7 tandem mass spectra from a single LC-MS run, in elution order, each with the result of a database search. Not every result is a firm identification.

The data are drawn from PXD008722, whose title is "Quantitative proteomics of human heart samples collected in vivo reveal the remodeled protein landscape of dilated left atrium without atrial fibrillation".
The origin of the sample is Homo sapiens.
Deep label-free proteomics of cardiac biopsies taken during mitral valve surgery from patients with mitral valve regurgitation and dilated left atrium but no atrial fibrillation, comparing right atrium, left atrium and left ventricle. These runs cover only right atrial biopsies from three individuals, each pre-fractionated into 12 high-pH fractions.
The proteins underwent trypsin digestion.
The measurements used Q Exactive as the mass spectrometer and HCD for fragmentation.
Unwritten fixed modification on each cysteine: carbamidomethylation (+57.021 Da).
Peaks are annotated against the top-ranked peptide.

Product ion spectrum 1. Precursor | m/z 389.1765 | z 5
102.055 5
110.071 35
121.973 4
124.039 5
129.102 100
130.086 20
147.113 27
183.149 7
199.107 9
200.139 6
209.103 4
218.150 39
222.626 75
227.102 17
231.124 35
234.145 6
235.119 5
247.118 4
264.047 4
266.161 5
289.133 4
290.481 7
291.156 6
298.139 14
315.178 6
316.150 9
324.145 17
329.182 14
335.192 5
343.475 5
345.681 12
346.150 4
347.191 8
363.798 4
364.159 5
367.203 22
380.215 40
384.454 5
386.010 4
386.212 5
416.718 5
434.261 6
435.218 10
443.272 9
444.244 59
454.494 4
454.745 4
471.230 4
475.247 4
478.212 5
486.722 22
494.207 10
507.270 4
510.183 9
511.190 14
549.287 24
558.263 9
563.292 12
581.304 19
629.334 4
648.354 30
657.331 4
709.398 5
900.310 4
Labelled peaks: -
Assignment: none found

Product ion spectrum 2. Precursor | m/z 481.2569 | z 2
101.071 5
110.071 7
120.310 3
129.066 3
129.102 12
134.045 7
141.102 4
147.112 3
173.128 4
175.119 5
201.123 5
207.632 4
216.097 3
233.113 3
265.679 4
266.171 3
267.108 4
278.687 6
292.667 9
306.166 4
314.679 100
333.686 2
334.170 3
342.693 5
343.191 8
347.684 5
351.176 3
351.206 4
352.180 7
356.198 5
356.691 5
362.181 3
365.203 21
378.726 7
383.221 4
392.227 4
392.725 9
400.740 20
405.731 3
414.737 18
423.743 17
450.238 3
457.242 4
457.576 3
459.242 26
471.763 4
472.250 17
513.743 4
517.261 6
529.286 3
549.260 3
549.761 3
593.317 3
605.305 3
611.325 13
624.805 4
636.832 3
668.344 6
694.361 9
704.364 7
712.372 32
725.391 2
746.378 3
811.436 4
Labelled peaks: -
Assignment: no peptide assigned

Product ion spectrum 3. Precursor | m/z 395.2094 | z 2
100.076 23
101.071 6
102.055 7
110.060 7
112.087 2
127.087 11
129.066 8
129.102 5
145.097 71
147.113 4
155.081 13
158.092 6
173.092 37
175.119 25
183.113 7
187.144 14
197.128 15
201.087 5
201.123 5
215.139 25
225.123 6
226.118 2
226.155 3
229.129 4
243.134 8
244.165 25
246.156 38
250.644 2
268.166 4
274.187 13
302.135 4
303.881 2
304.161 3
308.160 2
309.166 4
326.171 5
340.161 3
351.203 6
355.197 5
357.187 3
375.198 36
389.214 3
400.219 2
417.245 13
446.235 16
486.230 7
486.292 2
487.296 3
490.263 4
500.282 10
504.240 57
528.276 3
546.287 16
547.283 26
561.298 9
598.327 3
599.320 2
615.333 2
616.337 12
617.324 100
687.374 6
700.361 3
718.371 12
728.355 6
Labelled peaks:
175.12,y1 +R
246.16,y2 +A
375.20,y3 +E
504.24,y4 +E
617.32,y5 +L
309.17,y5^2+
718.37,y6 +T
173.09,b2 +AT
158.09,y1-17
229.13,y2-17
357.19,y3-18
486.23,y4-18
599.32,y5-18
700.36,y6-18
155.08,b2-18
268.17,b3-18
145.10,a2
187.14,internal-TL-28
197.13,internal-TL-18
201.09,internal-EA
215.14,internal-TL
225.12,internal-LE-18
243.13,internal-LE
102.06,E immonium
112.09,R-17 immonium
Assignment: ATLEEAR
Probability: 0.90
Mass error: +1.8 ppm
Backbone bonds with an ion: 6 of 6

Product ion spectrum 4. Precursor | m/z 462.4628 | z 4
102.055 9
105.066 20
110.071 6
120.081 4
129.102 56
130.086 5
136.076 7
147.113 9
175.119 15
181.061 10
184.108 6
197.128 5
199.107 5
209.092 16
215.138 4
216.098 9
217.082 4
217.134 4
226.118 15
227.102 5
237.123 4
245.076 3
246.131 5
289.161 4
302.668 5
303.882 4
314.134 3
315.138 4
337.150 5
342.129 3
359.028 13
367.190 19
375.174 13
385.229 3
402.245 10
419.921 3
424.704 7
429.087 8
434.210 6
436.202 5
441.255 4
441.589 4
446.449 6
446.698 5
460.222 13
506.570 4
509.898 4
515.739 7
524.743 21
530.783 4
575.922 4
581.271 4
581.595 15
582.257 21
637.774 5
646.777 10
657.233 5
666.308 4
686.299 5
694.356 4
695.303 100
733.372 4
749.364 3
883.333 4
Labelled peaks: -
Assignment: unknown

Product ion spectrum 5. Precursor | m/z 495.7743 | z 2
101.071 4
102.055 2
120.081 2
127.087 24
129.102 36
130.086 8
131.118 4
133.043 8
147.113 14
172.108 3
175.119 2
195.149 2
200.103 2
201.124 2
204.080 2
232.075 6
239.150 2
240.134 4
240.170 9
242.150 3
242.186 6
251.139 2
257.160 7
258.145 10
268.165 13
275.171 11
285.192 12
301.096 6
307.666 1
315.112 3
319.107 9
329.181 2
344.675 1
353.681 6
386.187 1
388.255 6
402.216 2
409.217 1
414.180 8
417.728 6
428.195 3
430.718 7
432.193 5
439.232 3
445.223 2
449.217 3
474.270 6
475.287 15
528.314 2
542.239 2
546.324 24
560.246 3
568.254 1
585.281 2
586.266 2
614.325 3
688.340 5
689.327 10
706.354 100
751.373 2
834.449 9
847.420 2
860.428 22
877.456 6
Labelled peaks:
147.11,y1 +K
474.27,y5
242.19,b2 +KL
129.10,y1-18
130.09,y1-17
201.12,y2-17
101.07,Q immonium
Assignment: KLQM[Oxidation]GQAAK
Probability: 0.35
Could also be: another sequence or form - 0.65

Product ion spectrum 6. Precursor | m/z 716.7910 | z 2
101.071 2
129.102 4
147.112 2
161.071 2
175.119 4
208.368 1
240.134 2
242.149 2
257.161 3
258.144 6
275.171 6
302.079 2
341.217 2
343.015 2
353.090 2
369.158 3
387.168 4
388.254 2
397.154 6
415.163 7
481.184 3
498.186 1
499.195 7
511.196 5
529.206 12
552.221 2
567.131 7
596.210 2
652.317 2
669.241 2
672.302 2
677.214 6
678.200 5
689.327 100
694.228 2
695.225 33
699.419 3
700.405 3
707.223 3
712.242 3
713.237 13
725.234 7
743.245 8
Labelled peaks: -
Assignment: no reliable match

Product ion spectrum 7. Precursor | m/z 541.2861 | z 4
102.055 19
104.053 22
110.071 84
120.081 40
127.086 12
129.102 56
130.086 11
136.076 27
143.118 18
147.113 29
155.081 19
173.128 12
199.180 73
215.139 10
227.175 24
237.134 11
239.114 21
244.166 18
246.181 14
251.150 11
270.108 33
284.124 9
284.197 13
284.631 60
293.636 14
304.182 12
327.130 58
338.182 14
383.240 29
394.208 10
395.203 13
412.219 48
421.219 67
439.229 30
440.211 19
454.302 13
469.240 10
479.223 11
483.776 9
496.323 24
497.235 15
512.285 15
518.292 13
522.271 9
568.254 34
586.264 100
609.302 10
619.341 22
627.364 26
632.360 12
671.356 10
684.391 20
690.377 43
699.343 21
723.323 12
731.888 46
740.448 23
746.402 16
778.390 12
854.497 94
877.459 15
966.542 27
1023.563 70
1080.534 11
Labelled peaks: -
Assignment: none found